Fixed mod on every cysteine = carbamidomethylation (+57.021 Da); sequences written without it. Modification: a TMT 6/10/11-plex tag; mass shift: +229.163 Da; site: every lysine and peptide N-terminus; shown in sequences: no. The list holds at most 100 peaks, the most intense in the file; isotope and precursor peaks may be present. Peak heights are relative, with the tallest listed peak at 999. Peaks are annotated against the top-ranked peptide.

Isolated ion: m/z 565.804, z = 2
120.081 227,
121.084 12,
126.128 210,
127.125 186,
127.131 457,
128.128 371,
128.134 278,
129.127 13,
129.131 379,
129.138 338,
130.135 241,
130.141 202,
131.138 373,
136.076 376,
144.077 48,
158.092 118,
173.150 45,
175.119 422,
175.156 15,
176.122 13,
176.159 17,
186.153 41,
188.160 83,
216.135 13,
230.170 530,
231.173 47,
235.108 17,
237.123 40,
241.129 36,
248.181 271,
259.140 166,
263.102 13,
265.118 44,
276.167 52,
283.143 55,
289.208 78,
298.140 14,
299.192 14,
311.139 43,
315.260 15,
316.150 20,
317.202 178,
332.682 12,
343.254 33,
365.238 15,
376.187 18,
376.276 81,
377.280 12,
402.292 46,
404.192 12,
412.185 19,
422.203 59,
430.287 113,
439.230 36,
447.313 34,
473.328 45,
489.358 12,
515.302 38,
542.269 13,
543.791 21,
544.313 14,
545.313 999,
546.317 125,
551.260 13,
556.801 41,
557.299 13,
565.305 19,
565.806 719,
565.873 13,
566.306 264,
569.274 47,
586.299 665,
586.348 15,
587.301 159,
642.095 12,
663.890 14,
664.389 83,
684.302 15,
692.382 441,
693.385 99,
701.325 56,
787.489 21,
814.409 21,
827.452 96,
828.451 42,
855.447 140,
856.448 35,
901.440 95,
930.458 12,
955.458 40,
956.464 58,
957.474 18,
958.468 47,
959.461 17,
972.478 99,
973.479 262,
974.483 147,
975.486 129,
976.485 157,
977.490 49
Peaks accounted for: y1+ (175.12), y2+ (276.17), y3+ (439.23), y4+ (586.30), y5+ (701.33), y6+ (814.41), b1+ (317.20), b2+ (430.29), b3+ (545.31), b4+ (692.38), b5+ (855.45), y1-NH3+ (158.09), y2-NH3+ (259.14), y3-NH3+ (422.20), y4-NH3+ (569.27), y5-NH3+ (684.30), a1+ (289.21), a2+ (402.29), a4+ (664.39), a5+ (827.45), prec-H2O++ (556.80), prec++ (565.81), int. DF-CO (235.11), int. YT-CO (237.12), int. DF (263.10), int. YT (265.12), int. FY-CO (283.14), int. FY (311.14), int. LDF (376.19), int. FYT (412.19), immonium F (120.08), immonium Y (136.08), intact tag (230.17), tag reporter (126.13), tag reporter (127.13), tag reporter (127.13), tag reporter (128.13), tag reporter (128.13), tag reporter (129.13), tag reporter (129.13), tag reporter (129.14), tag reporter (130.14), tag reporter (130.14), tag reporter (131.14), immonium F 13C (121.08), y1+ 13C (176.12), intact tag 13C (231.17), b3+ 13C (546.32), prec-H2O++ 13C (557.30), prec++ 13C (566.31), y4+ 13C (587.30), b4+ 13C (693.39), a5+ 13C (828.45), b5+ 13C (856.45)
Sequence: SLDFYTR (high)
Chemical formula: C49[13C]4H80N11[15N]O15 | Bonds covered: 6 of 6 | Observed mass: 1129.593 Da

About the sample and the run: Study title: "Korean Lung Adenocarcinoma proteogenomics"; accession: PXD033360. This one is from Homo sapiens. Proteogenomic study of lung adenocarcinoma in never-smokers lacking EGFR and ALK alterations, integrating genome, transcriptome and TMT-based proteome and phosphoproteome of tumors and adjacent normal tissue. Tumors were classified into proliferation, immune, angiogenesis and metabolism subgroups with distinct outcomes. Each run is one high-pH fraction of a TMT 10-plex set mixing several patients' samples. Recorded for this sample: material: lung tissue; clinical group: never-smoker lung adenocarcinoma without EGFR or ALK alteration; extract: tryptic peptides, high-pH reversed-phase fraction, global proteome; fraction: 3. Proteolysis: trypsin. Mass spectrometer: Q Exactive. Fragmentation method: HCD.